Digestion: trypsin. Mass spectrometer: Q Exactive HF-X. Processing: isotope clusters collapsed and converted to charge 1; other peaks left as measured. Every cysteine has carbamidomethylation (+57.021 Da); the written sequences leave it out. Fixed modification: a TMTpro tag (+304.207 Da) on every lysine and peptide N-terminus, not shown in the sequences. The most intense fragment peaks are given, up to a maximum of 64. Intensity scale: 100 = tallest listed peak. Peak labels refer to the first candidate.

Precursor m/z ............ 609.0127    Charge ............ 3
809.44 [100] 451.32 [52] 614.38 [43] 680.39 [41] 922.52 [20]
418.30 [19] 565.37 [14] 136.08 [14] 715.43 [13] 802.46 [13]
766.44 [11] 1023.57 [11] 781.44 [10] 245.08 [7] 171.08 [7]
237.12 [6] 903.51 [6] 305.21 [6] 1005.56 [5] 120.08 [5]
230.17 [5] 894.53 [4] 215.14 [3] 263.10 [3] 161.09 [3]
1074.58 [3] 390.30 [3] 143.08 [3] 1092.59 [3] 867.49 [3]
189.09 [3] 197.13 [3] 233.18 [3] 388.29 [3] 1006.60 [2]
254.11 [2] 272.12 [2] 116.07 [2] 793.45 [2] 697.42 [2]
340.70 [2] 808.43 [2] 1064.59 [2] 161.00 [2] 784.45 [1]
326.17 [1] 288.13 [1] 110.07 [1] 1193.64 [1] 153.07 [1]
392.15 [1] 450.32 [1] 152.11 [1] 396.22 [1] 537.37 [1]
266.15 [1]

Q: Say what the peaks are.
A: {"120.08": "imm(F)", "136.08": "imm(Y)", "161.09": "internal TS-CO", "171.08": "internal TS-H2O", "189.09": "internal TS", "197.13": "internal LT-H2O", "215.14": "internal LT", "245.08": "internal DE", "263.10": "internal FD", "305.21": "intact tag", "390.30": "a1+", "392.15": "internal FDE", "418.30": "b1+", "451.32": "y1+", "537.37": "a2+", "565.37": "b2+", "614.38": "y2+", "680.39": "b3+", "697.42": "y3-H2O+", "715.43": "y3+", "781.44": "a4+", "784.45": "y4-H2O+", "802.46": "y4+", "809.44": "b4+", "894.53": "a5+", "903.51": "y5+", "922.52": "b5+", "1005.56": "b6-H2O+", "1023.57": "b6+", "1092.59": "b7-H2O+", "1193.64": "b8-H2O+"}

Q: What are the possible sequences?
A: LFDELTSTYK
How sure: almost certain

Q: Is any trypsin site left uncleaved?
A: No, none.

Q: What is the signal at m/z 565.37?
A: m/z: 565.37 | Ion: b2+ | Description: the first 2 residues (LF), charge 1+

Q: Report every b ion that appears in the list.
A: b1, b2, b3, b4, b5 and b6.